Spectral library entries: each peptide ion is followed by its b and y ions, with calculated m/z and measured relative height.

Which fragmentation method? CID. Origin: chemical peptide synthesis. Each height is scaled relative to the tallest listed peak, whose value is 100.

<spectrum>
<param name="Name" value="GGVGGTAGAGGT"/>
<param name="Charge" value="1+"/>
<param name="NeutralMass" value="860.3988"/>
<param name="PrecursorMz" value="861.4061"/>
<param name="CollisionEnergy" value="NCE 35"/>
<mz_array>362.167 433.204 500.246 534.252 557.268 591.273 628.305 648.295 685.326 742.348 747.363</mz_array>
<intensity_array>5.88 52.93 41.19 17.65 23.54 29.42 100.00 100.00 58.84 82.37 41.19</intensity_array>
<assignment>"y5" "y6" "b7" "y7" "b8" "y8" "b9" "y9" "b10" "b11" "y10"</assignment>
</spectrum>

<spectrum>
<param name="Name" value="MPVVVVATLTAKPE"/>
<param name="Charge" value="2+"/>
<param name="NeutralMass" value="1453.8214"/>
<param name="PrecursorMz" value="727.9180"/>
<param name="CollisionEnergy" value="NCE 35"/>
<mz_array>245.113 328.169 373.208 427.237 444.245 514.803 526.306 545.293 564.337 605.865 613.871 625.374 654.391 658.377 662.398 696.411 759.425 797.459 830.462 910.543 929.530 1011.591 1028.599 1082.628 1127.667 1210.723 1226.735 1307.776</mz_array>
<intensity_array>54.00 3.00 11.00 4.00 6.00 2.00 8.00 13.00 3.00 6.00 28.00 12.00 5.00 7.00 2.00 9.00 7.00 2.00 8.00 10.00 10.00 7.00 8.00 26.00 4.00 100.00 1.00 1.00</intensity_array>
<assignment>"y2" "b3" "y3" "b4" "y4" "y10++" "b5" "y5" "y11++" "b12++" "y12++" "b6" "b13++" "y6" "y13++" "b7" "y7" "b8" "y8" "b9" "y9" "b10" "y10" "b11" "y11" "b12" "y12" "b13"</assignment>
</spectrum>

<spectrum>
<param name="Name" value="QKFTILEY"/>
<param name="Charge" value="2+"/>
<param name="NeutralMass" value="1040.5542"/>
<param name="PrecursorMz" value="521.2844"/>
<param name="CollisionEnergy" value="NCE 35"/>
<mz_array>182.081 253.142 257.161 311.124 366.226 404.229 424.208 430.747 457.255 505.277 537.292 618.361 638.340 731.445 785.408 860.488 913.503</mz_array>
<intensity_array>85.99 2.00 2.00 28.00 3.00 5.00 34.01 89.01 2.00 7.00 7.00 20.00 3.00 48.00 18.99 100.00 2.00</intensity_array>
<assignment>"y1" "b4++" "b2" "y2" "b6++" "b3" "y3" "b7++" "y7++" "b4" "y4" "b5" "y5" "b6" "y6" "b7" "y7"</assignment>
</spectrum>

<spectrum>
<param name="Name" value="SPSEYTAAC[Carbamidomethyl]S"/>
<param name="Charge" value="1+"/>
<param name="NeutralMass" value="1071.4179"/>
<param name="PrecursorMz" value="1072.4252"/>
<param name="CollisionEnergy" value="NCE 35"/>
<mz_array>401.167 509.202 564.230 665.278 672.266 736.315 801.308 807.352 888.340 967.383 985.393</mz_array>
<intensity_array>3.45 6.90 18.40 13.79 13.79 36.79 3.45 95.41 4.60 100.00 4.60</intensity_array>
<assignment>"b4" "y5" "b5" "b6" "y6" "b7" "y7" "b8" "y8" "b9" "y9"</assignment>
</spectrum>

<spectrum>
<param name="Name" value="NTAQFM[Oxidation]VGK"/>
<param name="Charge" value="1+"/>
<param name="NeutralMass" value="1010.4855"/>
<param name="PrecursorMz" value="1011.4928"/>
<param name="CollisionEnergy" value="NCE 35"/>
<mz_array>303.203 415.194 450.238 562.262 597.307 709.297 725.365 796.402 808.366 865.387 897.450</mz_array>
<intensity_array>18.01 11.00 46.00 58.01 83.01 100.00 47.00 79.00 83.98 29.00 20.00</intensity_array>
<assignment>"y3" "b4" "y4" "b5" "y5" "b6" "y6" "y7" "b7" "b8" "y8"</assignment>
</spectrum>

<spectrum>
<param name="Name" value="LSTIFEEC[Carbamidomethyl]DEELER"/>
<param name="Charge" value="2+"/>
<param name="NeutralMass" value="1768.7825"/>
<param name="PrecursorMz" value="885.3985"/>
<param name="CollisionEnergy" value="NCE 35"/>
<mz_array>302.171 304.162 415.255 417.246 546.288 562.324 675.331 678.275 691.366 734.817 785.341 790.358 820.409 828.857 950.388 980.439 1079.431 1095.466 1208.474 1224.509 1353.552 1355.542 1466.635 1468.626 1569.674 1595.678</mz_array>
<intensity_array>2.00 6.00 5.00 12.00 14.00 4.00 10.00 13.00 5.00 8.00 16.00 20.00 7.00 3.00 47.00 2.00 66.02 7.00 71.00 4.00 6.00 100.00 4.00 8.00 2.00 6.00</intensity_array>
<assignment>"b3" "y2" "b4" "y3" "y4" "b5" "y5" "y10++" "b6" "y11++" "y12++" "y6" "b7" "y13++" "y7" "b8" "y8" "b9" "y9" "b10" "b11" "y10" "b12" "y11" "y12" "b13"</assignment>
</spectrum>

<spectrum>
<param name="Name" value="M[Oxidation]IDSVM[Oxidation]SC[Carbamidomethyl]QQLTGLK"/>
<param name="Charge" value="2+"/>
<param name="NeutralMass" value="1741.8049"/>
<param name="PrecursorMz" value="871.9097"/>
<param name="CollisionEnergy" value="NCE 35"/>
<mz_array>260.197 261.127 317.218 376.154 418.266 463.186 531.350 562.254 591.286 640.820 659.409 684.336 709.290 741.850 787.467 796.322 947.498 956.352 1034.530 1084.411 1181.565 1212.469 1280.634 1325.553 1367.666 1426.601 1482.693 1483.623 1596.707</mz_array>
<intensity_array>1.00 3.00 15.00 16.00 24.00 7.00 18.01 7.00 3.00 1.00 18.01 4.00 18.99 13.00 18.01 9.00 25.00 6.00 77.98 8.00 100.00 12.00 16.00 20.00 28.00 18.01 26.00 13.00 15.00</intensity_array>
<assignment>"y2" "b2" "y3" "b3" "y4" "b4" "y5" "b5" "y10++" "y11++" "y6" "y12++" "b6" "y13++" "y7" "b7" "y8" "b8" "y9" "b9" "y10" "b10" "y11" "b11" "y12" "b12" "y13" "b13" "b14"</assignment>
</spectrum>

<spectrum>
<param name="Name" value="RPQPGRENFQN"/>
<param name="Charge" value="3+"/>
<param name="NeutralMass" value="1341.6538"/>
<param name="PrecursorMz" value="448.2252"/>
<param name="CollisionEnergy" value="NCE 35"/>
<mz_array>133.061 254.161 261.119 268.651 346.701 382.220 404.191 408.188 411.222 432.702 468.244 481.228 522.231 536.294 541.778 545.257 605.807</mz_array>
<intensity_array>6.00 13.00 3.00 1.00 4.00 5.00 17.00 3.00 5.00 6.00 11.00 3.00 1.00 9.00 33.01 7.00 100.00</intensity_array>
<assignment>"y1" "b2" "y2" "b5++" "b6++" "b3" "y6++" "y3" "b7++" "y7++" "b8++" "y8++" "y4" "b5" "b9++" "y9++" "b10++"</assignment>
</spectrum>

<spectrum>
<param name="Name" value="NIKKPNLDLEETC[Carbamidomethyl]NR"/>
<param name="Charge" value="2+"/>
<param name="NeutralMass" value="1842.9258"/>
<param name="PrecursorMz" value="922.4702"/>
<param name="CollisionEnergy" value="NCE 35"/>
<mz_array>356.229 484.324 550.240 581.377 679.283 680.812 695.420 698.378 744.859 808.504 865.449 1036.615 1149.521 1165.658 1263.563 1294.700 1360.616 1488.711 1616.806</mz_array>
<intensity_array>2.00 9.00 9.00 3.00 8.00 5.00 2.00 1.00 12.00 17.00 4.00 7.00 3.00 3.00 2.00 3.00 100.00 14.00 1.00</intensity_array>
<assignment>"b3" "b4" "y4" "b5" "y5" "y11++" "b6" "b12++" "y12++" "b7" "y14++" "b9" "y9" "b10" "y10" "b11" "y11" "y12" "y13"</assignment>
</spectrum>

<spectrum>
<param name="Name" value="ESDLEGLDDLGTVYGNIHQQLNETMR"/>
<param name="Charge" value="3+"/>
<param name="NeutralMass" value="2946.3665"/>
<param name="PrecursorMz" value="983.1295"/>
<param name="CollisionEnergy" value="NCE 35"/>
<mz_array>445.193 574.235 578.780 631.257 635.322 650.293 692.344 720.854 744.341 763.377 802.386 851.920 859.368 891.435 902.444 930.955 964.947 974.395 987.497 1019.494 1045.010 1087.479 1093.006 1102.524 1144.500 1156.553 1159.066 1187.576 1245.548 1252.098 1308.640 1344.617 1366.153 1507.680</mz_array>
<intensity_array>1.00 4.00 4.00 1.00 2.00 2.00 2.00 18.01 5.00 3.00 36.01 13.00 3.00 2.00 12.00 50.00 3.00 1.00 2.00 2.00 21.00 5.00 2.00 62.99 1.00 2.00 14.00 100.00 1.00 32.01 10.00 2.00 5.00 1.00</intensity_array>
<assignment>"b4" "b5" "y9++" "b6" "y10++" "y5" "y11++" "y12++" "b7" "y6" "y13++" "y14++" "b8" "y7" "y15++" "y16++" "b18++" "b9" "y17++" "y8" "y18++" "b10" "b20++" "y19++" "b11" "y9" "y20++" "y21++" "b12" "y22++" "y23++" "b13" "y24++" "b14"</assignment>
</spectrum>

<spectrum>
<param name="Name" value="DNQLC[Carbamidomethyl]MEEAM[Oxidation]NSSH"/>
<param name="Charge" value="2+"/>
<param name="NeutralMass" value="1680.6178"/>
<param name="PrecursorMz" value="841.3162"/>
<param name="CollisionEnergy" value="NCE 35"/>
<mz_array>243.109 330.141 358.136 396.153 444.184 471.220 526.195 591.219 606.210 631.250 662.256 726.781 762.291 783.803 791.299 891.333 920.341 1020.376 1051.382 1091.413 1211.413 1238.449 1324.497 1352.492 1439.524 1526.556</mz_array>
<intensity_array>2.00 8.00 21.00 2.00 18.99 27.00 2.00 37.01 3.00 18.01 66.99 23.00 18.99 13.00 64.01 16.00 60.01 20.00 68.99 17.00 100.00 18.01 34.01 8.00 4.00 4.00</intensity_array>
<assignment>"y2" "y3" "b3" "y7++" "y4" "b4" "y9++" "y5" "y10++" "b5" "y6" "y12++" "b6" "y13++" "y7" "b7" "y8" "b8" "y9" "b9" "y10" "b10" "y11" "b11" "b12" "b13"</assignment>
</spectrum>

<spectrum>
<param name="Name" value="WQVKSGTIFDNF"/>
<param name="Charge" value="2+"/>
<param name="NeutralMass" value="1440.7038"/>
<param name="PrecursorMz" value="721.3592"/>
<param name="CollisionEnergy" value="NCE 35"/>
<mz_array>280.129 315.145 395.156 414.214 450.751 524.285 542.309 564.290 581.798 628.320 629.341 638.820 655.309 686.362 756.356 787.410 813.378 900.494 1028.505 1047.562 1127.573 1162.589 1255.632 1276.632</mz_array>
<intensity_array>12.00 42.99 9.00 31.01 2.00 7.00 45.00 7.00 18.99 3.00 18.01 87.99 10.00 11.00 3.00 13.00 6.00 100.00 50.00 39.99 87.01 39.99 3.00 3.00</intensity_array>
<assignment>"y2" "b2" "y3" "b3" "b8++" "b9++" "b4" "y10++" "b10++" "y11++" "b5" "b11++" "y5" "b6" "y6" "b7" "y7" "b8" "y9" "b9" "y10" "b10" "y11" "b11"</assignment>
</spectrum>